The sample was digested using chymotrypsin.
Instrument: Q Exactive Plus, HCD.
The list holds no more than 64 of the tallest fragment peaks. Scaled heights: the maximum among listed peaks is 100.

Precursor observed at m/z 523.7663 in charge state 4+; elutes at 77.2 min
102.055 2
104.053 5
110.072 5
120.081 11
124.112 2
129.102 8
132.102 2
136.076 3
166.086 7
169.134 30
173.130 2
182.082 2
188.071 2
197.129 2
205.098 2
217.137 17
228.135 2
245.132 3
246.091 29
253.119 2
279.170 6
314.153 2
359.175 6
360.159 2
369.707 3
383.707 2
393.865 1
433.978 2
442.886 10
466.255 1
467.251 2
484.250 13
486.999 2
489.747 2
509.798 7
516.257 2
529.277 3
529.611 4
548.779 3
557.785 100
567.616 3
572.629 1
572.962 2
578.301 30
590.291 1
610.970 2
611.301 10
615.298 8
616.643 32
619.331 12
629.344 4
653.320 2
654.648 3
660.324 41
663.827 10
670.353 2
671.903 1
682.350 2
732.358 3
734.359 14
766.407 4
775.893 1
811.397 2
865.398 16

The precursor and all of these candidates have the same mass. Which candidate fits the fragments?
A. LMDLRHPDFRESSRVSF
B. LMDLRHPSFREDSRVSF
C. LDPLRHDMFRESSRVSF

Answer: A
How many b and y ions does each candidate match? 19 for A, 14 for B and 8 for C.

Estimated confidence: 99%
Explained peaks:
- immonium E, 102.055
- immonium M, 104.053
- immonium H, 110.072
- immonium F, 120.081
- y1, 166.086
- a2, 217.137
- b2, 245.132
- y2, 253.119
- b3, 360.159
- b6++, 383.707
- y14++++, 433.978
- y11+++, 442.886
- y8++, 484.250
- b8++, 489.747
- internal-MDLR, 516.257
- y9-H2O++, 548.779
- y9++, 557.785
- y14+++, 578.301
- y10++, 615.298
- y15+++, 616.643
- b5, 629.344
- y16+++, 660.324
- y11++, 663.827
- y6, 682.350
- y12++, 732.358
- b6, 766.407
- y7, 811.397